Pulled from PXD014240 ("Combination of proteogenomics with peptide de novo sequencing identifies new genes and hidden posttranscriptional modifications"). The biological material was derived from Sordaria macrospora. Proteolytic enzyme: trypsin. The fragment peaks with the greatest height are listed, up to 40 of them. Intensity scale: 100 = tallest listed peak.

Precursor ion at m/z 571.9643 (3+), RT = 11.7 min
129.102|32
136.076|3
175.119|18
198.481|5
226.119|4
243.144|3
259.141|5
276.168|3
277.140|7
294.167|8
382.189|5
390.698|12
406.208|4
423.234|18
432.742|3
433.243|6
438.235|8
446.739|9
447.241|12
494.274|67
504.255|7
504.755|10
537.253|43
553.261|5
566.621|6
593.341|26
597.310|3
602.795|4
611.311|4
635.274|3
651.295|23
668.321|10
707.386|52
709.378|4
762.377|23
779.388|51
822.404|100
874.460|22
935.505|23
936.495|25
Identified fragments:
175.119,y1 +R
276.168,y2 +T
423.234,y3 +F
494.274,y4 +A
593.341,y5 +V
707.386,y6 +N
822.404,y7 +D
935.505,y8 +I
294.167,b2 +HR
537.253,b4 +QD
651.295,b5 +N
779.388,b6 +K
446.739,b7²⁺ +I
504.255,b8²⁺ +D
259.141,y2-NH3
406.208,y3-NH3
277.140,b2-NH3
762.377,b6-NH3
874.460,b7-H2O
438.235,b7-NH3²⁺
243.144,internal-NK
Match: HRQDNKIDNVAFTR
Estimated confidence: firm, 99%
Other candidates: nothing close
Formula: C72H116N26O23; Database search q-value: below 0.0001; Organism: Sordaria macrospora; Order not shown by the fragments: H1-R2, Q3-D4